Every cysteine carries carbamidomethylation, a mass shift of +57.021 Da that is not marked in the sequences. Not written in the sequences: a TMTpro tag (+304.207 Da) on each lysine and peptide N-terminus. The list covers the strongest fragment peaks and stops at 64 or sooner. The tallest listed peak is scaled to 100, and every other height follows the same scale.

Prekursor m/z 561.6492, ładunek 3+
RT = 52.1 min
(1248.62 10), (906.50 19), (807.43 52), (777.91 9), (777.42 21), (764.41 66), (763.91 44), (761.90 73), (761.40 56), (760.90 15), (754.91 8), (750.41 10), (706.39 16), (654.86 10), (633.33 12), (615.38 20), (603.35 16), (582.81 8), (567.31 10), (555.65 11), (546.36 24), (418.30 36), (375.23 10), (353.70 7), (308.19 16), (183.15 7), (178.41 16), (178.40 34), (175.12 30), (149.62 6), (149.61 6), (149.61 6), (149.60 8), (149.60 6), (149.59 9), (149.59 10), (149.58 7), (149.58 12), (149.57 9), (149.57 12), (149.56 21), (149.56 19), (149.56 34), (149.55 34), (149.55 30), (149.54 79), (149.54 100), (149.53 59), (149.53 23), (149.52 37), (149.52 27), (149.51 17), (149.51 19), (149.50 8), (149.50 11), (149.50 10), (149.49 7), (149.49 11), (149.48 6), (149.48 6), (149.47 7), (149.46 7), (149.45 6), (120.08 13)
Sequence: LQCAVGFSIVER
Confidence: 0.90
Modifications: only the fixed ones
Chemical formula: C68[13C]7H124N18[15N]2O21S
Mass error: +6.6 ppm
Bonds covered: 8 of 11
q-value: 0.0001
Assigned peaks: {"120.08": "immonium F", "175.12": "y1", "418.30": "b1", "546.36": "b2", "555.65": "prec-H2O^3+", "603.35": "y5", "706.39": "b3", "750.41": "y6", "777.42": "b4", "807.43": "y7", "906.50": "y8"}

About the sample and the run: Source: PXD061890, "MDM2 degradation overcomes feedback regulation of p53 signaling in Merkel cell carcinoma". The biological source of the sample is Homo sapiens. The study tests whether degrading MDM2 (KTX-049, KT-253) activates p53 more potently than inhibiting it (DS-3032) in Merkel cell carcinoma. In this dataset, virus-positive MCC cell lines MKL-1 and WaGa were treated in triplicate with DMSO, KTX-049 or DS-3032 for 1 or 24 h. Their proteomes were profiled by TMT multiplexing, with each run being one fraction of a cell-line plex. enzyme=trypsin. MS/MS on Orbitrap Fusion Lumos, fragmentation by HCD.